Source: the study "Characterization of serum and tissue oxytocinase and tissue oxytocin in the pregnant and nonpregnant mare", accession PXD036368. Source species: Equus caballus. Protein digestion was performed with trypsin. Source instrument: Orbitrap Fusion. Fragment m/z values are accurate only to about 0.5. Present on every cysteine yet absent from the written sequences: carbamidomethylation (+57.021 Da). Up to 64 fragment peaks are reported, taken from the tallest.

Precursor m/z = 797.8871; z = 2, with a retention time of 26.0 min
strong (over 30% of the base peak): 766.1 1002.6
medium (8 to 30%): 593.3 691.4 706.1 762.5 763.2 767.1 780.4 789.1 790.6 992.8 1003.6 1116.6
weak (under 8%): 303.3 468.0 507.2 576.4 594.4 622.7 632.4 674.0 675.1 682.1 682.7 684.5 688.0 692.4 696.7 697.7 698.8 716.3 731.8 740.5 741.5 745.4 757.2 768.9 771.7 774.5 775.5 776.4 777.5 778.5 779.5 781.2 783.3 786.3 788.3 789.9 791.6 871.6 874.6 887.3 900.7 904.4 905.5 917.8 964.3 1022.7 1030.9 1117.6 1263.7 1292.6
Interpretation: LAM(ox)FNPDVSWDRK
Confidence in the match: 99%
Modified residues: oxidation on M3
Molecular formula: C71H107N19O21S
Calculated mass: 1593.7610 Da
Matched intensity: 35%
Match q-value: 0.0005
Neutral mass: 1593.760 Da
Order not shown by the fragments: S9-D11, R12-K13
Identified fragments:
| m/z | ion |
|---|---|
| 303.3 | y2 |
| 691.4 | y5 |
| 790.6 | y6 |
| 905.5 | y7 |
| 1002.6 | y8 |
| 1116.6 | y9 |
| 1263.7 | y10 |
| 632.4 | y10++ |
| 706.1 | y11++ |
| 741.5 | y12++ |
| 593.3 | b5 |
| 904.4 | b8 |
| 1292.6 | b11 |
| 576.4 | b5-NH3 |
| 789.1 | precursor-H2O++ |
| 594.4 | b5 iso1 |
| 692.4 | y5 iso1 |
| 791.6 | y6 iso1 |
| 1003.6 | y8 iso1 |
| 1117.6 | y9 iso1 |